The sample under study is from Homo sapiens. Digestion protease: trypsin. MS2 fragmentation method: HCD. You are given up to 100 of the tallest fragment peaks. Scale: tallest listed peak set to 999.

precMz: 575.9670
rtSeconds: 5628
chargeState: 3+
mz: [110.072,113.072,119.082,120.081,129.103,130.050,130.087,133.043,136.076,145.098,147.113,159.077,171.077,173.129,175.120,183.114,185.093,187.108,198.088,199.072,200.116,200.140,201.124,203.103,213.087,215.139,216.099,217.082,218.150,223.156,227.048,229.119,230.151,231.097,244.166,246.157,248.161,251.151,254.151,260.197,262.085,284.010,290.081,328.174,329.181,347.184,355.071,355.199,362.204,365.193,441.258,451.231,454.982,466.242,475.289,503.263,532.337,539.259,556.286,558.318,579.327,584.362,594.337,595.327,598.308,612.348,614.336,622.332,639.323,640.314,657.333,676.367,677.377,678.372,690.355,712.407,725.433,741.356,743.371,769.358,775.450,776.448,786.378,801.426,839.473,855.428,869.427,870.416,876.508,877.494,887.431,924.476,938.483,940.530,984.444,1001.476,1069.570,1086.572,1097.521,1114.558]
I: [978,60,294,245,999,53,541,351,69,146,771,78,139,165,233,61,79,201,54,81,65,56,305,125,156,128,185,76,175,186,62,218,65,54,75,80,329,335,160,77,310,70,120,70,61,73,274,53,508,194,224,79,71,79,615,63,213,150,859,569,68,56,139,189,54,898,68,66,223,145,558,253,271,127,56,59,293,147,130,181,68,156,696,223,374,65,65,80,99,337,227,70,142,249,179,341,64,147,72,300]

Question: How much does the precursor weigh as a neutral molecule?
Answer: Using (m/z − 1.00728) × 3, the mass is 1724.879 Da.

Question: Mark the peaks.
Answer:
- 129.103: y1-H2O
- 110.072: Imm-H
- 612.348: y5
- 556.286: b4
- 147.113: y1
- 786.378: b6
- 475.289: y4
- 657.333: b5
- 130.087: y1-NH3
- 362.204: y3
- 839.473: y7
- 1001.476: b8
- 251.151: internal LH
- 248.161: y2
- 201.124: internal LD-CO
- 1114.558: b9
- 725.433: y6
- 940.530: y8
- 887.431: b7
- 441.258: b3
- 639.323: b5-H2O
- 229.119: internal LD
- 365.193: internal NLH
- 595.327: y5-NH3
- 223.156: internal LH-CO
- 216.099: internal TN
- 769.358: b6-NH3
- 984.444: b8-NH3
- 213.087: internal TE-H2O
- 539.259: b4-NH3
- 640.314: b5-NH3
- 594.337: y5-H2O
- 203.103: internal TE-CO
- 199.072: internal DT-H2O
- 466.242: internal TNLH
- 217.082: internal DT
- 1097.521: b9-NH3
- 328.174: b2
- 200.116: b1
- 230.151: y2-H2O
- 1069.570: y9
- 329.181: internal TNL
- 198.088: internal TN-H2O
- 231.097: internal TE

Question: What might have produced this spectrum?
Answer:
- (+43.01)-RQLDTETNLHLNTK | confident, 99%

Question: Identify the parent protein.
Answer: Nucleoprotein TPR (TPR, P12270), residues 878 to 891.